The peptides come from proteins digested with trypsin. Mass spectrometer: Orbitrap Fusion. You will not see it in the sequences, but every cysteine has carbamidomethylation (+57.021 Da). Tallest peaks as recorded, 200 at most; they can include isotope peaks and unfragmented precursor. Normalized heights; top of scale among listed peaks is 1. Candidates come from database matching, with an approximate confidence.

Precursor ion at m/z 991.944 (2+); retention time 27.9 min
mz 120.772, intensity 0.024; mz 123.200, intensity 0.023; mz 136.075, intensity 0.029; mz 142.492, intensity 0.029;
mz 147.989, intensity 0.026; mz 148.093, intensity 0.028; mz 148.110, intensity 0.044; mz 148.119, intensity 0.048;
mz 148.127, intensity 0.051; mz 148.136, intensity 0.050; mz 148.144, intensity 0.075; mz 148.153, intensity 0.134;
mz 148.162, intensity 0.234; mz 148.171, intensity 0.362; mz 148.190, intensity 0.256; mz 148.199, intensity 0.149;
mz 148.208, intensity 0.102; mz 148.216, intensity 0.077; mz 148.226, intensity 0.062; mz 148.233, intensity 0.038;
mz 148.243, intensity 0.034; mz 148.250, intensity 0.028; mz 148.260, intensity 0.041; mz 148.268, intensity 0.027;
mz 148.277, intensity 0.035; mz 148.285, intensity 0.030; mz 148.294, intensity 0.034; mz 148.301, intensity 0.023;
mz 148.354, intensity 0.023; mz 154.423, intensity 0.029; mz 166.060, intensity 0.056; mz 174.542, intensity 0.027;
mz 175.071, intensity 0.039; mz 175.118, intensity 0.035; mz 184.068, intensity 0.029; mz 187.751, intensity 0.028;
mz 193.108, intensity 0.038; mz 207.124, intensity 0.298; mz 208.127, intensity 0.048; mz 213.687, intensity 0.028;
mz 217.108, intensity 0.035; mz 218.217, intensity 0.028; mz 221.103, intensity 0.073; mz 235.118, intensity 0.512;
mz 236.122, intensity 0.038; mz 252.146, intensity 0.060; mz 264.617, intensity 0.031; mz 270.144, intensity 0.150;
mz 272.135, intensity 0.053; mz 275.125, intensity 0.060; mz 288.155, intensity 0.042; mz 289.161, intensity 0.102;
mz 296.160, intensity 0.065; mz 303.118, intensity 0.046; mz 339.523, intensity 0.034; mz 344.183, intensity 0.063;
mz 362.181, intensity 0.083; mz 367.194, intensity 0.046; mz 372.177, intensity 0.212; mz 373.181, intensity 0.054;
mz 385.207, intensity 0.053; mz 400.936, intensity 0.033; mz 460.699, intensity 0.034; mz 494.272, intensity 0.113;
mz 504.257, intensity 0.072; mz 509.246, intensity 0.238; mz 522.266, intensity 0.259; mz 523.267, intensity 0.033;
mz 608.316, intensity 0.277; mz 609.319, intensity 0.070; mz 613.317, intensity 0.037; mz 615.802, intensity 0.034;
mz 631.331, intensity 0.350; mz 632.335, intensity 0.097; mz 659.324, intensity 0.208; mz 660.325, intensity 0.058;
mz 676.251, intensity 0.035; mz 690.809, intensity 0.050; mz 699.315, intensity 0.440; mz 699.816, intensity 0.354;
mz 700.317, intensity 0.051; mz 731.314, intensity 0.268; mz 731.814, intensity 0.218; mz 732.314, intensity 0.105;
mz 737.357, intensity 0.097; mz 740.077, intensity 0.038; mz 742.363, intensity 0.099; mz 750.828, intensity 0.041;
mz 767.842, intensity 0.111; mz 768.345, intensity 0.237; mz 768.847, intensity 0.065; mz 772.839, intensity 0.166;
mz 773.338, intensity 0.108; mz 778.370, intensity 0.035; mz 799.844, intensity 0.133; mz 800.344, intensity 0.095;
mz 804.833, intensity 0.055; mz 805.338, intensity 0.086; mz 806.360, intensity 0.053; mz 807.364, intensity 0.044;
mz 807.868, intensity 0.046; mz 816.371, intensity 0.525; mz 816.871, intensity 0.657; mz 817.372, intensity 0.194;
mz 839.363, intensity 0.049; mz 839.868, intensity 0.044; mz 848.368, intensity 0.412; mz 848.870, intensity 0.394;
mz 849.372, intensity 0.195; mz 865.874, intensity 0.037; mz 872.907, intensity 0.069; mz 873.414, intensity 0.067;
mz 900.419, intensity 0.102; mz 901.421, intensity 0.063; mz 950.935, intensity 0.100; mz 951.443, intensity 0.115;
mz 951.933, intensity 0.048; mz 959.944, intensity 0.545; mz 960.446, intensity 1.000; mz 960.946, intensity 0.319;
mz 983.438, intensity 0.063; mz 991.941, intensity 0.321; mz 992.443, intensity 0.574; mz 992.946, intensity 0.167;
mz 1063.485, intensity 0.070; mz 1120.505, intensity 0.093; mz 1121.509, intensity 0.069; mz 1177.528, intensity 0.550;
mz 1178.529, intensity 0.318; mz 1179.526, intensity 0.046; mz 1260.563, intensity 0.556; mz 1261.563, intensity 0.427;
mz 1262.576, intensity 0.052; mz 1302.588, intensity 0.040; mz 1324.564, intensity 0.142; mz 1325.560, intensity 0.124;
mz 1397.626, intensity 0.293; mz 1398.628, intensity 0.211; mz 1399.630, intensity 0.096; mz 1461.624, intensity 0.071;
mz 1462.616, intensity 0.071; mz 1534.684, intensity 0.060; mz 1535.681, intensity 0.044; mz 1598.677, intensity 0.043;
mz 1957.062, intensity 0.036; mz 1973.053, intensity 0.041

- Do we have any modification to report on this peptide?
  Modified: yes (oxidation on M7).

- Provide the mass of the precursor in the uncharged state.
  From (m/z − 1.00728) × 2 we get 1981.873 Da.

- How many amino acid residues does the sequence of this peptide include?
  Its length is 18 residues.

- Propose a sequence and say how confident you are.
  SSLPHHM(ox)GGYYEVGYGGR 0.99

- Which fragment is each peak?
  136.08  immonium Y
175.07  b2
175.12  y1
270.14  b3-H2O
272.14  y3-NH3
288.16  b3
289.16  y3
367.19  b4-H2O
372.18  int PHH
373.18  int PHH 13C
385.21  b4
494.27  a5
504.26  b5-H2O
509.25  y5
522.27  b5
523.27  b5 13C
608.32  y6
609.32  y6 13C
631.33  a6
632.34  a6 13C
659.32  b6
660.33  b6 13C
699.32  y13-CH4SO++
699.82  y13-CH4SO++ 13C
700.32  y13-CH4SO++ 13C2
731.31  y13++
731.81  y13++ 13C
732.31  y13++ 13C2
737.36  y7
742.36  b7-CH4SO
767.84  y14-CH4SO++
778.37  a7
799.84  y14++
800.34  y14++ 13C
806.36  b7
807.36  b7 13C
816.37  y15-CH4SO++
816.87  y15-CH4SO++ 13C
817.37  y15-CH4SO++ 13C2
839.36  y15-H2O++
839.87  y15-H2O++ 13C
848.37  y15++
848.87  y15++ 13C
849.37  y15++ 13C2
900.42  y8
901.42  y8 13C
959.94  precursor-CH4SO++
960.45  precursor-CH4SO++ 13C
960.95  precursor-CH4SO++ 13C2
983.44  precursor-NH3++
991.94  precursor++
992.44  precursor++ 13C
992.95  precursor++ 13C2
1063.49  y9
1120.51  y10
1121.51  y10 13C
1177.53  y11
1178.53  y11 13C
1179.53  y11 13C2
1260.56  y12-CH4SO
1261.56  y12-CH4SO 13C
1262.58  y12-CH4SO 13C2
1324.56  y12
1325.56  y12 13C
1397.63  y13-CH4SO
1398.63  y13-CH4SO 13C
1399.63  y13-CH4SO 13C2
1461.62  y13
1462.62  y13 13C
1534.68  y14-CH4SO
1535.68  y14-CH4SO 13C
1598.68  y14

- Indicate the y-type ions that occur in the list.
  y1, y3, y5, y6, y7, y8, y9, y10, y11, y12, y13, y14 and y15.